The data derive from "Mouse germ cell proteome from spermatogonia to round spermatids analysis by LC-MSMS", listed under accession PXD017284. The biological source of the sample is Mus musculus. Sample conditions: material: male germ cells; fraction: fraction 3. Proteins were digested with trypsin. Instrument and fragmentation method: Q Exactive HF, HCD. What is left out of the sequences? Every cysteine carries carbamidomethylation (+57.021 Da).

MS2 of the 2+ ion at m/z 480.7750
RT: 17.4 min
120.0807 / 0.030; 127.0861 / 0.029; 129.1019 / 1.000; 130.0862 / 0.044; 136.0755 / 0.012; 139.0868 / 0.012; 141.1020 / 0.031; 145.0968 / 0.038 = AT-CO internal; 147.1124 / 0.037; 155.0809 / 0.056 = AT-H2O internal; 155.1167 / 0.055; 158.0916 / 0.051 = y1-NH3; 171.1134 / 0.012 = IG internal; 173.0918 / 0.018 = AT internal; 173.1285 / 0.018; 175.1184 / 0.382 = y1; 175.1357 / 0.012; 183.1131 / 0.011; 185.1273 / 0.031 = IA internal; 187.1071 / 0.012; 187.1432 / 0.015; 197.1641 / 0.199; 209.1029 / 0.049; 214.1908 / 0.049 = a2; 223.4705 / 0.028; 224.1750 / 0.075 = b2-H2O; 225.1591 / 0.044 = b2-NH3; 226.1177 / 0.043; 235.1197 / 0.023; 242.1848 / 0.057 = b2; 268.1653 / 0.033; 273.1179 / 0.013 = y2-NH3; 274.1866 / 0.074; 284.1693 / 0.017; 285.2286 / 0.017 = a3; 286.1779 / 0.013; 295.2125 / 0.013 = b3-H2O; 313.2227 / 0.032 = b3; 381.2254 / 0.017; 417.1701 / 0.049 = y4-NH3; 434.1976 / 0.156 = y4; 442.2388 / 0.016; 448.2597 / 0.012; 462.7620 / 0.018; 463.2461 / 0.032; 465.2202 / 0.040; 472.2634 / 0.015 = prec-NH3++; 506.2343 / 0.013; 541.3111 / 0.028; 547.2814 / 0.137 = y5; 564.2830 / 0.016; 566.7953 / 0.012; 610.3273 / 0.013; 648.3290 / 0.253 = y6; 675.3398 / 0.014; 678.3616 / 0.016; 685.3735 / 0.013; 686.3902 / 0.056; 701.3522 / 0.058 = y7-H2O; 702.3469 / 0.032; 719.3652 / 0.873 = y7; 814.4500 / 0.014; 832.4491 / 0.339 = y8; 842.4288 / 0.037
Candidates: {"KIATIGSDR": "99%"}
Modified residues: none | Matched intensity: 56% | Source protein: Peptidylprolyl isomerase domain and WD repeat-containing protein 1 (Ppwd1, Q8CEC6) | Species: Mus musculus